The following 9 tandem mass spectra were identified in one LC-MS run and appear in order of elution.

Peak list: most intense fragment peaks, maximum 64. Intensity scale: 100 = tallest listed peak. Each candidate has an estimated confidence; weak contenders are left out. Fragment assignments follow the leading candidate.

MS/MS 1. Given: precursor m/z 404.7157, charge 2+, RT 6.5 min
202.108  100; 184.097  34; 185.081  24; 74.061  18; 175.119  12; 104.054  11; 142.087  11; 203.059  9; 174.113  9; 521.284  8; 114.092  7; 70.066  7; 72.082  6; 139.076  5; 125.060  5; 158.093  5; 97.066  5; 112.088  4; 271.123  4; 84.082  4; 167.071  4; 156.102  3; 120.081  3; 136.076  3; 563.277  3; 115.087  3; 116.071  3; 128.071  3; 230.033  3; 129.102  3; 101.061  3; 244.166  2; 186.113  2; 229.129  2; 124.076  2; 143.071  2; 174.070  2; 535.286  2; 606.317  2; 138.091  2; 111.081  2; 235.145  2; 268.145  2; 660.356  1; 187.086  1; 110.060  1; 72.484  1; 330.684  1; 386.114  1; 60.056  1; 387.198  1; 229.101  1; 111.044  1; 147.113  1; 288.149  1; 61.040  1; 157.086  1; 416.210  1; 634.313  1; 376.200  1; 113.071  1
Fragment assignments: 175.119 y1; 521.284 y5; 288.149 b2; 416.210 b4; 563.277 b5; 634.313 b6; 158.093 y1-NH3; 229.129 y2-NH3; 376.200 y3-NH3; 660.356 y6-NH3; 330.684 y6-NH3++; 271.123 b2-NH3; 606.317 a6; 104.054 M immonium; 112.088 R-NH3 immonium; 120.081 F immonium
Possible identities:
* MRGAFAR 0.98
Chemical formula: C34H57N13O8S
Explained intensity: 17%
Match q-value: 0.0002

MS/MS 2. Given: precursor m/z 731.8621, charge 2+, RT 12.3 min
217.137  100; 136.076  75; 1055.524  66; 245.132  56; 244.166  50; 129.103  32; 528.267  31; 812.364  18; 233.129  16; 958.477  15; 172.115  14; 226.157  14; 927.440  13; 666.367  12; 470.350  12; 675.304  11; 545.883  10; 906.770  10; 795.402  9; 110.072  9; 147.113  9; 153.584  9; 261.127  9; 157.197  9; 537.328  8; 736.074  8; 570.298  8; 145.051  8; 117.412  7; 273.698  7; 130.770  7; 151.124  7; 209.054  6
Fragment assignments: 147.113 y1; 244.166 y2; 537.328 y4; 666.367 y5; 795.402 y6; 958.477 y7; 1055.524 y8; 528.267 y8++; 245.132 b2; 129.103 y1-H2O; 226.157 y2-H2O; 217.137 a2; 812.364 int. PYEERH; 110.072 H immonium; 136.076 Y immonium
Possible identities:
* MLYPYEERHPK 0.99
Chemical formula: C67H99N17O18S
Explained intensity: 75%
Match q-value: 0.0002

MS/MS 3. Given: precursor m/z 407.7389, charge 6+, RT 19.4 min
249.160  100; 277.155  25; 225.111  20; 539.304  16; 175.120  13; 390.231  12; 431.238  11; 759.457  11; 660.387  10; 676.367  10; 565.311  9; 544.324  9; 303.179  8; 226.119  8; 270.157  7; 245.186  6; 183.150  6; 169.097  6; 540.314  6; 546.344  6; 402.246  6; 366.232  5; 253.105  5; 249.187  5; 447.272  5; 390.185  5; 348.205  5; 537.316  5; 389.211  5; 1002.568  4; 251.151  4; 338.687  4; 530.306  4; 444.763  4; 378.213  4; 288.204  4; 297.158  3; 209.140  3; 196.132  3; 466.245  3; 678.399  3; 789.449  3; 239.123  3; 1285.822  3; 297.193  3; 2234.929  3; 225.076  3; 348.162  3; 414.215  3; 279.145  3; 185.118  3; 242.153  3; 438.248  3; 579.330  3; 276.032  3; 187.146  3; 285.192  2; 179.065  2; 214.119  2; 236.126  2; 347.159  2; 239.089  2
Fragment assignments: 175.120 y1; 288.204 y2; 402.246 y3; 539.304 y4; 270.157 y4++; 676.367 y5; 338.687 y5++; 789.449 y6; 444.763 y7++; 1002.568 y9; 447.272 b4; 546.344 b5; 759.457 b8; 214.119 int. VGG; 226.119 int. PAG; 285.192 int. GVK; 348.205 int. PIH
Possible identities:
* VPIHVVGGVPAGVKEGGVLHHNLR 0.90
Chemical formula: C110H181N35O28
Explained intensity: 25%
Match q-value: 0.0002

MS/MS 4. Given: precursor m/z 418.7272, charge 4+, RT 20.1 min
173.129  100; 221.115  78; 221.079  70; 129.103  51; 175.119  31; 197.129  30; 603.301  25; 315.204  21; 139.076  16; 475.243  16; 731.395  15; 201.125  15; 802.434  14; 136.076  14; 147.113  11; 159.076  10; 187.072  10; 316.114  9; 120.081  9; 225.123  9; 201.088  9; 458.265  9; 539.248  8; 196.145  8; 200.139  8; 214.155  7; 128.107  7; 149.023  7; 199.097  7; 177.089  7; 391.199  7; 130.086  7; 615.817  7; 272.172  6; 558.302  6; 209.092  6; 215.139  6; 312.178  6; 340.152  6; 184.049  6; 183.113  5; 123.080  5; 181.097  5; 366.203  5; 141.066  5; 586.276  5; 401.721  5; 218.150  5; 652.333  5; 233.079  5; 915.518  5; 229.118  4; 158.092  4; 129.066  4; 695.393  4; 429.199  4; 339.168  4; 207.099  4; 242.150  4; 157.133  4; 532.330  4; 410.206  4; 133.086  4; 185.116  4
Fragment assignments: 175.119 y1; 312.178 y2; 475.243 y3; 603.301 y4; 731.395 y5; 366.203 y5++; 802.434 y6; 401.721 y6++; 915.518 y7; 458.265 y7++; 558.302 y9++; 615.817 y10++; 201.125 b2; 158.092 y1-NH3; 586.276 y4-NH3; 183.113 b2-H2O; 173.129 a2; 316.114 int. DAE; 429.199 int. LDAE; 136.076 Y immonium
Possible identities:
* SLQLDAELAKQYHR 0.99
Chemical formula: C73H118N22O23
Explained intensity: 38%
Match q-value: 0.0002

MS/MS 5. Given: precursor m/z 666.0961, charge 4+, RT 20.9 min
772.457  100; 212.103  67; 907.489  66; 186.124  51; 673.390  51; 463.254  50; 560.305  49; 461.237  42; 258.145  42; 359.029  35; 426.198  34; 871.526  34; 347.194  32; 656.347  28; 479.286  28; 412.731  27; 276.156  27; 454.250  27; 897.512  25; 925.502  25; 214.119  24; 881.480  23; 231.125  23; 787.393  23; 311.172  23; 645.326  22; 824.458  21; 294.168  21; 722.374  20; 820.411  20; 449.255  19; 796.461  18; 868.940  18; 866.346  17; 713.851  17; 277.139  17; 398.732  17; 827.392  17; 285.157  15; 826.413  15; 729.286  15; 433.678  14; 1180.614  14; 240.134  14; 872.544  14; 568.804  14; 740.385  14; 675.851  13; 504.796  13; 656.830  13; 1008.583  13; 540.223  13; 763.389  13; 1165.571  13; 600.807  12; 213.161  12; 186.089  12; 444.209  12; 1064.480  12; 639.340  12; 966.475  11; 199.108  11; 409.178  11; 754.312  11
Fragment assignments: 276.156 y2; 347.194 y3; 461.237 y4; 231.125 y4++; 560.305 y5; 673.390 y6; 772.457 y7; 871.526 y8; 1008.583 y9; 504.796 y9++; 656.347 y12++; 713.851 y13++; 763.389 y14++; 820.411 y15++; 868.940 y16++; 186.124 b2; 479.286 b4; 824.458 b7; 412.731 b7++; 925.502 b8; 463.254 b8++; 568.804 b10++; 675.851 b12++; 827.392 b15++; 258.145 y2-H2O; 444.209 y4-NH3; 907.489 b8-H2O; 454.250 b8-H2O++; 796.461 a7; 897.512 a8; 186.089 int. NA; 199.108 int. PT; 212.103 int. PN; 213.161 int. VI; 214.119 int. NV; 285.157 int. VNA; 294.168 int. HR; 311.172 int. PNV; 426.198 int. PNVD
Possible identities:
* GKHRPTFTPNVDMGDHVVIVNAEK 0.99
Chemical formula: C116H185N35O35S
Explained intensity: 74%
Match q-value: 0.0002

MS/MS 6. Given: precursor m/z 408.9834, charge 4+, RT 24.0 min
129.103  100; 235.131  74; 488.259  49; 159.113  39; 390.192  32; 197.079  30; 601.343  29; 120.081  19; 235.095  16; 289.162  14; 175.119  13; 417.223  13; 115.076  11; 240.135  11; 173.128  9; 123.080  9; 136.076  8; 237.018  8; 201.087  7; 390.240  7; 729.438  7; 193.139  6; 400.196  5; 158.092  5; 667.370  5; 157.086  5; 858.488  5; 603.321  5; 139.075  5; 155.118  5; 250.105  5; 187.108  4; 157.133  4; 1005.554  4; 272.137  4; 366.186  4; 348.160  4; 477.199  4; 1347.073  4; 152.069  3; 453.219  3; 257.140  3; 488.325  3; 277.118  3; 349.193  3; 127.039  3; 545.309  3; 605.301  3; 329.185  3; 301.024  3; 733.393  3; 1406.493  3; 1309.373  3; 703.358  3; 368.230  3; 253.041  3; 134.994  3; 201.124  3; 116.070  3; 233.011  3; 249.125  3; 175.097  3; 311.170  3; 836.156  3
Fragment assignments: 175.119 y1; 289.162 y3; 417.223 y4; 488.259 y5; 601.343 y6; 729.438 y7; 858.488 y8; 1005.554 y9; 603.321 y11++; 667.370 y12++; 201.124 b2; 158.092 y1-NH3; 272.137 y3-NH3; 400.196 y4-NH3; 173.128 a2; 311.170 int. KAE-H2O; 329.185 int. KAE; 477.199 int. AEFE; 120.081 F immonium
Possible identities:
* LSVKAEFEKIAQGGR 0.99
Chemical formula: C72H121N21O22
Explained intensity: 30%
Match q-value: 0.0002

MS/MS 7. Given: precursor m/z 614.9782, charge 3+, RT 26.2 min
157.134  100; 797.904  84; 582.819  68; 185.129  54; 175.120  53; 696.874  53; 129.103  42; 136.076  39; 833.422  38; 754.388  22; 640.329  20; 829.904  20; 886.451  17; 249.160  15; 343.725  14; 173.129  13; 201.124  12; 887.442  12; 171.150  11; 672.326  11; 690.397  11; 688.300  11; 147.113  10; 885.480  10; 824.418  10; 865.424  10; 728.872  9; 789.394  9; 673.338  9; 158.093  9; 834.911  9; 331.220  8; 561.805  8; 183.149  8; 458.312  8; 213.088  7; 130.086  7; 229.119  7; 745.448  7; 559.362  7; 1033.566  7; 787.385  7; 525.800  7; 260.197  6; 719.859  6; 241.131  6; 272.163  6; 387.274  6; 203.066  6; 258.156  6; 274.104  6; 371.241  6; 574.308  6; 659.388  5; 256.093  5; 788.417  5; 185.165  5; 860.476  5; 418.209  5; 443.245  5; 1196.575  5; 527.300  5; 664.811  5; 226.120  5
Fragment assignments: 175.120 y1; 754.388 y6; 672.326 y11++; 728.872 y12++; 829.904 y14++; 865.424 y15++; 185.129 b2; 272.163 b3; 834.911 b15++; 158.093 y1-NH3; 258.156 y2-CH4SO; 371.241 y3-CH4SO; 418.209 y3-NH3; 690.397 y6-CH4SO; 640.329 y11-CH4SO++; 696.874 y12-CH4SO++; 719.859 y12-H2O++; 797.904 y14-CH4SO++; 833.422 y15-CH4SO++; 157.134 a2; 256.093 int. ASD-H2O; 274.104 int. ASD; 136.076 Y immonium
Possible identities:
* LASDIDNGFRGYVLM(ox)R 0.90
Chemical formula: C80H127N23O25S
Explained intensity: 58%
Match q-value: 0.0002

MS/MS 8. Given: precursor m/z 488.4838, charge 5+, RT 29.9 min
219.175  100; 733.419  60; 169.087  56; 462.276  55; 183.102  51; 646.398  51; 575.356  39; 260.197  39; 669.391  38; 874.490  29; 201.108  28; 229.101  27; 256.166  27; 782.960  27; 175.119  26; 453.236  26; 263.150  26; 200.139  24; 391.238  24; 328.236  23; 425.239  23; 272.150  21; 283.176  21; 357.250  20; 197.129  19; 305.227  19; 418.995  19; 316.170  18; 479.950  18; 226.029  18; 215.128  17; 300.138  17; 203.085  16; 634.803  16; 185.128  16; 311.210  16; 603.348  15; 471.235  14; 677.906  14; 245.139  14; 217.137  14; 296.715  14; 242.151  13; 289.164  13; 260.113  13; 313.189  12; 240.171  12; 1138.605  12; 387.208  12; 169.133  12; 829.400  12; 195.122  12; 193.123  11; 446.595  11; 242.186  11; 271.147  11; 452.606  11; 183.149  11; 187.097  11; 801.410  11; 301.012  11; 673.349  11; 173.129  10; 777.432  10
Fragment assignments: 260.197 y2; 391.238 y3; 462.276 y4; 575.356 y5; 646.398 y6; 777.432 y7; 874.490 y8; 200.139 b2; 328.236 b3; 669.391 b12++; 446.595 b12+++; 733.419 b13++; 782.960 b14++; 242.186 y2-H2O; 311.210 b3-NH3; 256.166 int. ALA; 300.138 int. PMA; 316.170 int. MAL; 387.208 int. MALA; 425.239 int. PVID
Possible identities:
* KAKPVIDMIRGQQVPMALAMLK 0.99
Chemical formula: C108H192N30O27S3
Explained intensity: 39%
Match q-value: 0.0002

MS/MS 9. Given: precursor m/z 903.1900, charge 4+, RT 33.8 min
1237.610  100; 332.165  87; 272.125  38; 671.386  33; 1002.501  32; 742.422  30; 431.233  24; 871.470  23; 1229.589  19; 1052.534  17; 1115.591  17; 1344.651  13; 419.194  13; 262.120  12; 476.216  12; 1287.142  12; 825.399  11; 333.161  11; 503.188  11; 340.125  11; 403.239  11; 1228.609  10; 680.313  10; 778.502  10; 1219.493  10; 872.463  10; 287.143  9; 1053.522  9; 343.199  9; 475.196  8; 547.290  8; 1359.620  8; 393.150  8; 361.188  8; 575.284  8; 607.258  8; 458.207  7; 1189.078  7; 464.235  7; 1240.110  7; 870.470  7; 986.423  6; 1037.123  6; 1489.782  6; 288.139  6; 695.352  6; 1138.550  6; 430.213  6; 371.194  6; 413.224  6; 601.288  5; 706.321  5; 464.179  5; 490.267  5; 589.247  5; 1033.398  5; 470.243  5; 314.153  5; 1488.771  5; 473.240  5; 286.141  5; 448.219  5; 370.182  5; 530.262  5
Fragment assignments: 671.386 y6; 742.422 y7; 871.470 y8; 1002.501 y9; 1115.591 y10; 1488.771 y14; 1052.534 y19++; 1138.550 y21++; 1189.078 y22++; 1237.610 y23++; 825.399 y23+++; 1287.142 y24++; 1344.651 y25++; 332.165 b3; 431.233 b4; 1228.609 y23-H2O++; 314.153 b3-H2O; 413.224 b4-H2O; 601.288 b6-H2O; 403.239 a4; 262.120 int. GFG; 272.125 int. GVD; 288.139 int. VMG; 343.199 int. TQL; 361.188 int. GFGV; 371.194 int. GVDV; 419.194 int. FGVD; 1489.782 y14 iso1
Possible identities:
* SMLVMGFGVDVPTGDTNERDSTGKIMEAPTQLGR 0.90
Chemical formula: C151H249N43O53S3
Explained intensity: 67%
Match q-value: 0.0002

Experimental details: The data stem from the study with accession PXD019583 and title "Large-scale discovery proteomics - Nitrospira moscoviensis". Species of origin: Nitrospira moscoviensis. The digestion used trypsin. Data acquired on Q Exactive.